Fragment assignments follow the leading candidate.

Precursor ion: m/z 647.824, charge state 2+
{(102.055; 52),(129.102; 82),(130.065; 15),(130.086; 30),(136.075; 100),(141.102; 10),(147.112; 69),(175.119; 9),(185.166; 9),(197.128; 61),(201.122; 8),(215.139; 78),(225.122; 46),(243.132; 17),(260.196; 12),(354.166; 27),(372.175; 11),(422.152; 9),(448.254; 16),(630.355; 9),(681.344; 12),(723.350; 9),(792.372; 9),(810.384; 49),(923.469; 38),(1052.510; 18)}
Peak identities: 136.075 [immonium Y], 129.102 [y1-H2O], 215.139 [a2], 147.112 [y1], 102.055 [a1], 810.384 [y6], 225.122 [b2-H2O], 923.469 [y7], 130.086 [y1-NH3], 354.166 [b3-H2O], 1052.510 [y8], 243.132 [b2], 260.196 [y2], 681.344 [y5], 372.175 [b3], 792.372 [y6-H2O], 422.152 [internal EEY]
First choice: ELELEEEYLK
Assignment confidence: 99%
Elemental formula: C58H91N11O22
Monoisotopic mass: 1293.6340 Da
Share of listed intensity explained: 82%
Bonds covered: 6 of 9
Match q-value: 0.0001
Protein's organism: Saccharomyces cerevisiae
Observed mass: 1293.633 Da
Residues whose order the peaks leave open: E1-L2, E6-Y8

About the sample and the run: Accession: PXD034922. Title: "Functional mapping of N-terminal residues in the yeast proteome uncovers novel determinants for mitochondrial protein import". Source organism: Saccharomyces cerevisiae. Sample conditions: strain: BY4741; material: cells; genotype: NAT3-protein A tagged; treatment: bait Nat3p (NatB); extract: IgG affinity purification of translating ribosomes (sel-TRAP). The proteins had been digested by trypsin. Mass spectrometer Q Exactive, fragmentation HCD.